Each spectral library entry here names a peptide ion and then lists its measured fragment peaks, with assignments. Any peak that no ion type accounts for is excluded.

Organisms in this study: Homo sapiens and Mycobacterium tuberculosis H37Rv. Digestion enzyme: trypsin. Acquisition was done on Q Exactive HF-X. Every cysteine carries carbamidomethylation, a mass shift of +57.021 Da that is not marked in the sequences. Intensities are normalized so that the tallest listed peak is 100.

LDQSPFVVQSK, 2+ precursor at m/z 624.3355
101.071	41	immonium Q
120.081	30	immonium F
129.102	30	y1-18
147.113	15	y1
188.103	14	int(QS-28)
198.087	10	int(QS-18)
201.123	27	a2
216.098	21	int(QS)
228.134	12	int(VQ)
229.118	31	b2
234.144	15	y2
244.092	19	int(DQ)
344.195	25	y3-18
345.176	11	y3-17
357.177	13	b3
362.203	18	y3
402.733	29	y7^2+
443.265	11	y4-18
444.209	11	b4
461.272	43	y4
560.337	13	y5
804.461	100	y7
891.491	42	y8
1002.527	19	y9-17
Certainty: 0.99

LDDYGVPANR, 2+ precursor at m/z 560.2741
136.076	53	immonium Y
175.119	38	y1
201.123	21	a2
229.118	13	b2
344.145	21	b3
457.251	100	y4
613.342	64	y6
776.405	41	y7
891.426	18	y8
1006.459	43	y9
Certainty: 0.99

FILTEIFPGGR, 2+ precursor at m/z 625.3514
120.081	54	immonium F
175.119	8	y1
187.145	7	int(LT-28)
197.129	26	int(LT-18)
215.139	12	int(LT)
233.165	100	a2
261.160	63	b2
369.189	9	y4-17
374.244	5	b3
386.215	35	y4
457.282	4	b4-18
486.273	4	y9-18^2+
533.284	37	y5
646.366	39	y6
757.399	5	y7-18
775.411	41	y7
876.458	80	y8
971.535	7	y9-18
989.542	87	y9
1102.633	4	y10
Certainty: 0.99